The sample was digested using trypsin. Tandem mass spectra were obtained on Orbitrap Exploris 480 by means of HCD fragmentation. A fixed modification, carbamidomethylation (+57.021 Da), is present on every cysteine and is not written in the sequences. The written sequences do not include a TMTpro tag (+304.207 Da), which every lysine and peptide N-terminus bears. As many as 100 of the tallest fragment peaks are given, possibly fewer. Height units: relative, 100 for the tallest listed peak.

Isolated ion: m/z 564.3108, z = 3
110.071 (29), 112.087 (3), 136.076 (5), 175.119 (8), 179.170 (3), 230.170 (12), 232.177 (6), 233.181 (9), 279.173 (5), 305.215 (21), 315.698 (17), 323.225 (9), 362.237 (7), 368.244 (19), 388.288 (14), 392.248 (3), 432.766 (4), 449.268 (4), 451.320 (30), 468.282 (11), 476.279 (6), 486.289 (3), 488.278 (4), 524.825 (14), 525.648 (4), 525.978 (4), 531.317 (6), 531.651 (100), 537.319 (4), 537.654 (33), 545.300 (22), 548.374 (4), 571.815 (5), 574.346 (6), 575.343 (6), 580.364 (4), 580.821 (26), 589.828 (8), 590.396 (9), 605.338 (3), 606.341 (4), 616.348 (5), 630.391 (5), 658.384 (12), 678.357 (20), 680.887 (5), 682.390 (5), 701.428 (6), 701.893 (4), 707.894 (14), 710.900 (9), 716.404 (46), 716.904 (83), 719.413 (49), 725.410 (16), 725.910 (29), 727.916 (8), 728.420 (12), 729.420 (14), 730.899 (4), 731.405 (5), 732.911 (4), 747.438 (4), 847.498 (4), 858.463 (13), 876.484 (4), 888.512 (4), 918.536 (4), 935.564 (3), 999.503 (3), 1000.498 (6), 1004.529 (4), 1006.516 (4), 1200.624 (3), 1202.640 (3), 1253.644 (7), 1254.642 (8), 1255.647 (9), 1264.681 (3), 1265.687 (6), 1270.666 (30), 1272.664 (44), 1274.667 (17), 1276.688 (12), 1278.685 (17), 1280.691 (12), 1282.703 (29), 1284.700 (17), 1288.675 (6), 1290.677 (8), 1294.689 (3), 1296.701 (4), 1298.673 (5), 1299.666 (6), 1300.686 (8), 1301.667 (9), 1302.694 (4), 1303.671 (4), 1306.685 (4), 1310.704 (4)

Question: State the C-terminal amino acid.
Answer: Lysine [K].

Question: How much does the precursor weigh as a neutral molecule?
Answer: Evaluating 3 × (m/z − 1.00728) gives 1689.911 Da.

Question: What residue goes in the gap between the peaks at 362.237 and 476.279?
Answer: The peaks are 114.042 apart, matching asparagine (N) with residue mass 114.043.

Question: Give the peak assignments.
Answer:
p-H3PO4+++	531.65
y1	451.32
b3-H3PO4	545.30
whole tag	305.22
y3++	368.24
y6++	524.83
b5-H3PO4	729.42
b6-H3PO4	858.46
b4-H3PO4	658.38
y5++	468.28
y2-NH3	590.40
b1	362.24
b2	476.28
b8-H3PO4++	571.82
y5-NH3	918.54
y4++	432.77
y4-NH3	847.50
imm(R-NH3)	112.09
y5	935.56

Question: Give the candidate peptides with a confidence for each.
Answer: GNS(ph)LAEQRK, 99%

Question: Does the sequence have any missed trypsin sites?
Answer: Missed cleavages: 1; C-terminal to R8.

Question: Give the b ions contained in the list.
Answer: b1 and b2.

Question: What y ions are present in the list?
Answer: y1, y3, y4, y5 and y6.

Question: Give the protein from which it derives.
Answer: TOM1-like protein 2 (TOM1L2, Q6ZVM7), residues 392 to 400.